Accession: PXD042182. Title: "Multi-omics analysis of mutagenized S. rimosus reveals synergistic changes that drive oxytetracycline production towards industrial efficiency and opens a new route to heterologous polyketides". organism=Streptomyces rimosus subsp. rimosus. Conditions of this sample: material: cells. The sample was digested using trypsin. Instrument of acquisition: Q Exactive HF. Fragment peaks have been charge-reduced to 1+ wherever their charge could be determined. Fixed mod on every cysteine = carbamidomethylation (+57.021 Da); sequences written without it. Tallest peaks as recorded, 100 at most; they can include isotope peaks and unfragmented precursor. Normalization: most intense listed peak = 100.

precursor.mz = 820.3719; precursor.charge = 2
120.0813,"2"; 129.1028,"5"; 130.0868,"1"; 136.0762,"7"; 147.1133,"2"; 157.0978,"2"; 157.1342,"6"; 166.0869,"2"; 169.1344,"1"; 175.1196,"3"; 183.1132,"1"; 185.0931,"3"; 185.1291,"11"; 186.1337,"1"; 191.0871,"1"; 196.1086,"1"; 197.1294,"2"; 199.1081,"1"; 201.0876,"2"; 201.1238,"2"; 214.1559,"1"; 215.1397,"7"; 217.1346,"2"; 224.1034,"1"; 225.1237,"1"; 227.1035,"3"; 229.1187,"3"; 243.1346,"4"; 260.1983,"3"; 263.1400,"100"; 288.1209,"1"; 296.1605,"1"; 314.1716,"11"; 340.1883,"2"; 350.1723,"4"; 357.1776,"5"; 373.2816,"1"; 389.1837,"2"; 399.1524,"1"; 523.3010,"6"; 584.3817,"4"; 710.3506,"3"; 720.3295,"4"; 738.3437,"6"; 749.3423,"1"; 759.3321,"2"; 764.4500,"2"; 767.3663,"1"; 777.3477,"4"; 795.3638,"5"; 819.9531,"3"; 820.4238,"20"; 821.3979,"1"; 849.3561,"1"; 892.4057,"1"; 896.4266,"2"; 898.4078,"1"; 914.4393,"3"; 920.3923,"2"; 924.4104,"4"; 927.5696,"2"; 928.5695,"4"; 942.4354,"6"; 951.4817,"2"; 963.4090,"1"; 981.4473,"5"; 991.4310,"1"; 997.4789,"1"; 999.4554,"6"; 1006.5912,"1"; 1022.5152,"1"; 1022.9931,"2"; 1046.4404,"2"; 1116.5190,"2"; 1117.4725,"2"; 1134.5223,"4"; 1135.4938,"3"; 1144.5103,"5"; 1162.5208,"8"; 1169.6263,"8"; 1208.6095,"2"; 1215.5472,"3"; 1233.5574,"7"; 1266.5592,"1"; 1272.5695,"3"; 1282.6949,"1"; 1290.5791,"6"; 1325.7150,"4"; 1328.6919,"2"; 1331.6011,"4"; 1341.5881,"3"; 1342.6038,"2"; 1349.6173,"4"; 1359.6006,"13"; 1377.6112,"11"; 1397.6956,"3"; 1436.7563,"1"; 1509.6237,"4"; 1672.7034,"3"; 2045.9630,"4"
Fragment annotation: 166.0869 -> y1 +F; 263.1400 -> y2 +P; 350.1723 -> y3 +S; 243.1346 -> b2 +EL; 314.1716 -> b3 +A; 738.3437 -> b7; 795.3638 -> b8 +G; 942.4354 -> b9 +F; 999.4554 -> b10 +G; 1162.5208 -> b11 +Y; 1233.5574 -> b12 +A; 1290.5791 -> b13 +G; 1377.6112 -> b14 +S; 389.1837 -> y4-H2O; 225.1237 -> b2-H2O; 296.1605 -> b3-H2O; 720.3295 -> b7-H2O; 777.3477 -> b8-H2O; 981.4473 -> b10-H2O; 1144.5103 -> b11-H2O; 1215.5472 -> b12-H2O; 1272.5695 -> b13-H2O; 1359.6006 -> b14-H2O; 215.1397 -> a2; 710.3506 -> a7; 767.3663 -> a8; 914.4393 -> a9; 1134.5223 -> a11; 1349.6173 -> a14; 157.0978 -> internal SP-CO; 157.1342 -> internal LA-CO; 185.0931 -> internal SP; 185.1291 -> internal LA; 288.1209 -> internal TGE; 120.0813 -> imm. F; 136.0762 -> imm. Y; 186.1337 -> internal LA 13C
Peptide: ELATGEHGFGYAGSPF
Confidence in the match: 99%
Alternatives: -
Modifications: none
Calculated monoisotopic mass: 1638.7314 Da
Precursor mass error: -1.3 ppm
Explained intensity: 62%
Cleavages seen: 11 of 15
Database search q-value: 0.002
Protein match: Peptidyl-prolyl cis-trans isomerase (ppiA, A0ABY3Z806)
Observed mass: 1638.729 Da
Peptide ends: one end was not made by the enzyme
Stretches of unproven order: E1-L2, T4-H7